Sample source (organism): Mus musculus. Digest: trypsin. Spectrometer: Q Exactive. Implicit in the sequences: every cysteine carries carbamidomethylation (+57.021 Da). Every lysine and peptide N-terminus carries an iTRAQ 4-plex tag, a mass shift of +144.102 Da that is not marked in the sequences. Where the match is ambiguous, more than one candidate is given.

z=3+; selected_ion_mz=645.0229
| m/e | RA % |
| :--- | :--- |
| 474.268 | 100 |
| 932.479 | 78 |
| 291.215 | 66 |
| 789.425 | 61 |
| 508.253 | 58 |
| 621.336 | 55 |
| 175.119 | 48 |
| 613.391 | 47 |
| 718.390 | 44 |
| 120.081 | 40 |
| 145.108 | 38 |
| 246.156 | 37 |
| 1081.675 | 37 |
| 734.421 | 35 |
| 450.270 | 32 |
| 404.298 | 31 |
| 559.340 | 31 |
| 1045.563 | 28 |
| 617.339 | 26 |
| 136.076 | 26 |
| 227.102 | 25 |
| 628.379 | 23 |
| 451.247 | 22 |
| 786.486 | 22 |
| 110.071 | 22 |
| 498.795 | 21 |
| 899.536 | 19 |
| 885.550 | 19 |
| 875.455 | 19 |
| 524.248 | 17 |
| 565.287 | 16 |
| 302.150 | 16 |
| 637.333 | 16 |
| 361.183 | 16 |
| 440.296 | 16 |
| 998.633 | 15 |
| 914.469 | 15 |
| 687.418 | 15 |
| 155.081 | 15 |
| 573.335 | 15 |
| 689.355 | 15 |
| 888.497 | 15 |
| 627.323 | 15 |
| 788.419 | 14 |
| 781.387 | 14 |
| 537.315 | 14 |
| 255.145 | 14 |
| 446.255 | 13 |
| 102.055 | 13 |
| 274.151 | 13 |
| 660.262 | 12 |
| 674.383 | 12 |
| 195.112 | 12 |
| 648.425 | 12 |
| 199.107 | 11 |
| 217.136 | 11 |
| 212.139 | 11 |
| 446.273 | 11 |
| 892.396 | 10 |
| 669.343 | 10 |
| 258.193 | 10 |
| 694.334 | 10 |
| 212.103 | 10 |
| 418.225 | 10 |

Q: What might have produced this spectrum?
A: ESIPFAVIGSNTVVEAR
Confidence in the match: almost certain

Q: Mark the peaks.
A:
175.119 y1
246.156 y2
573.335 y5
674.383 y6
788.419 y7
875.455 y8
932.479 y9
1045.563 y10
274.151 b1
361.183 b2
474.268 b3
718.390 b5
789.425 b6
888.497 b7
914.469 y9-18
446.273 a3
102.055 immonium E
120.081 immonium F
145.108 cleaved tag

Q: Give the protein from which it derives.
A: Septin-4 (Septin4, P28661), residues 340 to 356.

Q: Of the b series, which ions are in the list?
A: b1, b2, b3, b5, b6 and b7.

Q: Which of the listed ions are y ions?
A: y1, y2, y5, y6, y7, y8, y9 and y10.